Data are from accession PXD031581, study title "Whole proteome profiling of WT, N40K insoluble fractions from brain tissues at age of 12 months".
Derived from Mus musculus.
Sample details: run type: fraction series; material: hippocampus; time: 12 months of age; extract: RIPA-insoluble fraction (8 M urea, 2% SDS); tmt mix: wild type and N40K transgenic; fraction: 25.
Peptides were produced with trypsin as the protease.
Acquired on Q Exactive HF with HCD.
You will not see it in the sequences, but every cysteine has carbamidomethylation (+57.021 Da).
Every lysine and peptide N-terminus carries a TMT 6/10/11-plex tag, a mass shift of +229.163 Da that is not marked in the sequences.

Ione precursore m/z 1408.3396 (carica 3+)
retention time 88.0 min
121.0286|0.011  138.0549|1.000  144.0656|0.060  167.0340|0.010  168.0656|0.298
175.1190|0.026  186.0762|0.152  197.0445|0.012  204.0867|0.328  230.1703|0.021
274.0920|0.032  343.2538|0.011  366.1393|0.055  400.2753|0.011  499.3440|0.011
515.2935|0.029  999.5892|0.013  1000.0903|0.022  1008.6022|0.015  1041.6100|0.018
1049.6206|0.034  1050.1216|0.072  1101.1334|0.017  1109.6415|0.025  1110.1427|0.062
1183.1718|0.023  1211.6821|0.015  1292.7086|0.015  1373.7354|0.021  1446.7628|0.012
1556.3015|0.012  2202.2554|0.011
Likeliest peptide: unassigned
Precursor neutral mass: 4221.997 Da